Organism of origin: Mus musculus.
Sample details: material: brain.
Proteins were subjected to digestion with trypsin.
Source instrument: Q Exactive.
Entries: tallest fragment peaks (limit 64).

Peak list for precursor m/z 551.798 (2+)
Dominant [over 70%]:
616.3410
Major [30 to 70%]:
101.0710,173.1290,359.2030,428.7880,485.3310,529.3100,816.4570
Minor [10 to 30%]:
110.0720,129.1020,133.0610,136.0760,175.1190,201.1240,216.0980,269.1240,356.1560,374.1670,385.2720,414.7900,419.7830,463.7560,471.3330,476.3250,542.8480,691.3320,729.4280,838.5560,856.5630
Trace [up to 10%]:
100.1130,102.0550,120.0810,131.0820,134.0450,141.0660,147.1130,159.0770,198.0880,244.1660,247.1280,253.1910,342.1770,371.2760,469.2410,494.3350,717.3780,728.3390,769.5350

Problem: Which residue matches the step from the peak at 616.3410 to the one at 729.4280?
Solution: That is a gap of 113.0870, so it matches leucine or isoleucine (L/I) (residue mass 113.0841).

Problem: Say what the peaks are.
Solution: y1+ +R 175.1190, y3+ +PS 359.2030, y5+ +GI 529.3100, y6+ +S 616.3410, y7+ +I 729.4280, y8+ +S 816.4570, b2+ +AS 159.0770, b4+ +QS 374.1670, y3-NH3+ 342.1770, y9-H2O++ 463.7560, b2-H2O+ 141.0660, b3-H2O+ 269.1240, b4-H2O+ 356.1560, b5-H2O+ 469.2410, a2+ 131.0820, imm. Q 101.0710

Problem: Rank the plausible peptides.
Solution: ASQSISGIPSR, probability 0.99

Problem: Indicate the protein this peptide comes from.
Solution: Anti-HIV-1 reverse transcriptase single-chain variable (Igkv5-39, Q65ZI1), residues 52 to 62 (shared; other genes: 3).

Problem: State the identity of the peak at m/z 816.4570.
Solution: The signal at m/z 816.4570 corresponds to y8+, namely the last 8 residues (SISGIPSR), charge 1+.

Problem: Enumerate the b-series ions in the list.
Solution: b2 and b4.

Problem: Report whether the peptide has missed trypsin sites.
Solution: The peptide contains none.